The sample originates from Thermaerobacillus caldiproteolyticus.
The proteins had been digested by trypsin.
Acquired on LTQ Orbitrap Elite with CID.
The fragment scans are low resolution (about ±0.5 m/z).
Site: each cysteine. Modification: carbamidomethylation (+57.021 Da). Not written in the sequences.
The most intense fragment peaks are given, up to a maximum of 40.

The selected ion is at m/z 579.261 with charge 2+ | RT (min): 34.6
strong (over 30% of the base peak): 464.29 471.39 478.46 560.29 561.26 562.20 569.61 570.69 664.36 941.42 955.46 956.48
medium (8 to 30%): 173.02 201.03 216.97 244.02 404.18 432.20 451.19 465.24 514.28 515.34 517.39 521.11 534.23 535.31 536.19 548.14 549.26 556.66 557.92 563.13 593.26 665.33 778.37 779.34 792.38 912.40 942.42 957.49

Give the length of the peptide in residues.
10 residues in total.

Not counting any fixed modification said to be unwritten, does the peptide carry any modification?
Yes. Modification list: oxidation on M7.

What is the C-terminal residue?
Lysine, i.e. K.

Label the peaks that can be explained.
464.29 y4+, 593.26 y5+, 664.36 y6+, 778.37 y7+, 941.42 y8+, 471.39 y8++, 216.97 b2+, 201.03 y2-NH3+, 548.14 b5-NH3+, 912.40 a8+, 465.24 y4+ isotope, 665.33 y6+ isotope, 779.34 y7+ isotope, 942.42 y8+ isotope

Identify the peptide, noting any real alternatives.
TDYNAEM[Oxidation]VAK (confidence 99%)

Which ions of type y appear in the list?
y4, y5, y6, y7 and y8.